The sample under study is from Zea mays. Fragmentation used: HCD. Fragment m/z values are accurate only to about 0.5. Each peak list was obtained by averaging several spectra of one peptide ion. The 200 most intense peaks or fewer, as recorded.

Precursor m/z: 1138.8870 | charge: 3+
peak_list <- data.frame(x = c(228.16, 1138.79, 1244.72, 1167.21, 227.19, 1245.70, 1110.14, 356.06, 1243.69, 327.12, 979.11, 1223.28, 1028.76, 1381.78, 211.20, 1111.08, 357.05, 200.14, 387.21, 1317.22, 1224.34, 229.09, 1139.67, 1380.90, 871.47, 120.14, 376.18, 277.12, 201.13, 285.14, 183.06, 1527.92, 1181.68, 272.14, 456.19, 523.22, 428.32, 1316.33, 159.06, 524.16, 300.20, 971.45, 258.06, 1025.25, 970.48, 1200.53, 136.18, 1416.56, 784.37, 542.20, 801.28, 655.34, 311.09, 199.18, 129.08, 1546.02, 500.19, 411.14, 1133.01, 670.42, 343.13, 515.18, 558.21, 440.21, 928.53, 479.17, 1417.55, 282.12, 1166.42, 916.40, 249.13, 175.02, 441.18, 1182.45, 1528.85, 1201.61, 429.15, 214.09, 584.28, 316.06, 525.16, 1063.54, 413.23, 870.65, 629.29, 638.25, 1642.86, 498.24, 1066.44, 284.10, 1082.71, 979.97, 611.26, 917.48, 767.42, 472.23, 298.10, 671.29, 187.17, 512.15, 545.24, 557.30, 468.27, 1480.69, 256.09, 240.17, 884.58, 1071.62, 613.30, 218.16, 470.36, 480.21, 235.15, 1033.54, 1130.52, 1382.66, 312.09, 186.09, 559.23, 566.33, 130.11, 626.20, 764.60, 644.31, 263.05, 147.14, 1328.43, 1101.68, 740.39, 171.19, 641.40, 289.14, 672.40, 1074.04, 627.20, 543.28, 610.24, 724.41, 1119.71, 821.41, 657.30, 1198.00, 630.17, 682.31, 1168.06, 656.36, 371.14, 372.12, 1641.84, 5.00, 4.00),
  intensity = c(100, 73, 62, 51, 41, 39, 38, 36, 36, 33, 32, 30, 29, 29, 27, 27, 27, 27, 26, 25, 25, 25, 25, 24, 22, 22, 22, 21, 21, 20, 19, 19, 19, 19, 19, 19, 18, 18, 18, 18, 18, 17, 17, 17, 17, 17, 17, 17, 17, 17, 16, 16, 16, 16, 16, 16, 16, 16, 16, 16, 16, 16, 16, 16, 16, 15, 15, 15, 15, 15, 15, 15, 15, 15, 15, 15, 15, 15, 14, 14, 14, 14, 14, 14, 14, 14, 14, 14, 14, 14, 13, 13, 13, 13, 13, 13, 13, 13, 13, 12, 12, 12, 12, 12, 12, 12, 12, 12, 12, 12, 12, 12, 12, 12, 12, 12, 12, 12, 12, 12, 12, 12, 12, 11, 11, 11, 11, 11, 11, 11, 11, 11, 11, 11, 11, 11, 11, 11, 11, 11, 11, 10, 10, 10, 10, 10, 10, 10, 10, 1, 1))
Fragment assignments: 120.14 [Imm-F] | 129.08 [y1-H2O] | 136.18 [Imm-Y] | 147.14 [y1] | 159.06 [Imm-W] | 200.14 [a2 or y2-H2O] | 218.16 [y2] | 228.16 [b2] | 289.14 [y3] | 327.12 [b3] | 376.18 [y4] | 456.19 [b4] | 523.22 [y5] | 566.33 [b5-H2O] | 584.28 [b5] | 655.34 [b6] | 670.42 [y6] | 784.37 [b7 or y7-NH3] | 801.28 [y7] | 821.41 [y14^2+] | 916.40 [y8] | 928.53 [y16^2+] | 970.48 [b8] | 979.11 [y17^2+] | 1028.76 [y18^2+] | 1063.54 [y9] | 1110.14 [y19^2+] | 1133.01 [prec-H2O^3+] | 1200.53 [y10] | 1201.61 [y10 M+1] | 1223.28 [y21^2+] | 1316.33 [y22^2+] | 1328.43 [y11] | 1380.90 [y23^2+] | 1641.84 [y14]
Possible sequences:
* LNVEQAEWIIYVTDVGQQQHFDMFFSAAK - very high, 99%
Modifications: none
Formula: C157H228N38O46S
Explained intensity: 27%
Backbone bonds with an ion: 23 of 28
Residues whose order the peaks leave open: L1-N2, D14-V15, G16-Q18